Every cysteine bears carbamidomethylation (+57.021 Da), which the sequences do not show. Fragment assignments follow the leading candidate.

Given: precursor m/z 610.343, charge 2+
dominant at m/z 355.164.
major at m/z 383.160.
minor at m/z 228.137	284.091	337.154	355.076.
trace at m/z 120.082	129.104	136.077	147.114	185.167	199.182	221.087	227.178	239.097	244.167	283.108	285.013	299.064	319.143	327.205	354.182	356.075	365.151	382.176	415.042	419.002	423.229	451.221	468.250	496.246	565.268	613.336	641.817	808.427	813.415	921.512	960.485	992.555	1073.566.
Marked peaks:
mz,ion
120.08,immonium F
129.10,y1-18
147.11,y1
613.34,b5
813.42,b7
960.49,b8
1073.57,b9
Putative IDs:
1) [+27.9949]-RILDSAEFIK 20%
2) RILDS[+27.9949]AEFIK 10%
Measured neutral mass: 1218.671 Da

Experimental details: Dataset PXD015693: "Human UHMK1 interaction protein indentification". The sample was sourced from Homo sapiens. The protease used was trypsin. Note that fragmentation was by HCD.